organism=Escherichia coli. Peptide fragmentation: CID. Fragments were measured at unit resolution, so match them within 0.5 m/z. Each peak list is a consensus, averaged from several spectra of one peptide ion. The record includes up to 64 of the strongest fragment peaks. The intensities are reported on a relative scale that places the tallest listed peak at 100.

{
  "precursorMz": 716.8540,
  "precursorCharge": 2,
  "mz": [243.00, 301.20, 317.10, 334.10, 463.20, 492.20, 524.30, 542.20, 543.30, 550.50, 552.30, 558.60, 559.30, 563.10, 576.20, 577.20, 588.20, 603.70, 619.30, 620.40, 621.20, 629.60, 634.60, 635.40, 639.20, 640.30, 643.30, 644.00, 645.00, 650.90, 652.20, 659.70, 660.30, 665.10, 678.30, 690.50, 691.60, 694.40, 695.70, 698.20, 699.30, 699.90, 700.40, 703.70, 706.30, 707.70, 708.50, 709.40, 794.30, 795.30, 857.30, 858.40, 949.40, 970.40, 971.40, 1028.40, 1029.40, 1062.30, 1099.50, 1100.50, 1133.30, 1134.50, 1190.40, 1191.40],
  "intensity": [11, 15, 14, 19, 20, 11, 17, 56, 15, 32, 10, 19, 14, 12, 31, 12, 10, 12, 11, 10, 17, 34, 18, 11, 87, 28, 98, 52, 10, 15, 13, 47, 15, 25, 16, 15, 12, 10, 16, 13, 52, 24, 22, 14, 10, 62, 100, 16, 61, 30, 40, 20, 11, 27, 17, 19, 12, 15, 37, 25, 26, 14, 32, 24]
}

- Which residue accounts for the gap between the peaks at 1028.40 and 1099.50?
  The gap is 71.10, which matches alanine (A), residue mass 71.04.

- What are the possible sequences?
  {"NKGYLFAPHAWE": 0.99}

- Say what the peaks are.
  b2 243.00
y2 334.10
b4 463.20
y4 542.20
y4 iso1 543.30
b10++ 550.50
b5-NH3 559.30
b5 576.20
b5 iso1 577.20
y5-H2O 621.20
y5 639.20
y5 iso1 640.30
b11++ 643.30
y11++ 659.70
b6-NH3 706.30
parent-H2O++ 707.70
b7 794.30
b7 iso1 795.30
y7 857.30
y7 iso1 858.40
y8 970.40
y8 iso1 971.40
b9 1028.40
b9 iso1 1029.40
b10 1099.50
b10 iso1 1100.50
y10 1190.40
y10 iso1 1191.40

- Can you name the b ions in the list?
  b2, b4, b5, b7, b9, b10 and b11.

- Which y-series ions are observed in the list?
  y2, y4, y5, y7, y8, y10 and y11.

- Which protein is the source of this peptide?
  Transcriptional regulatory protein RstA (rstA, P52108), residues 228 to 239.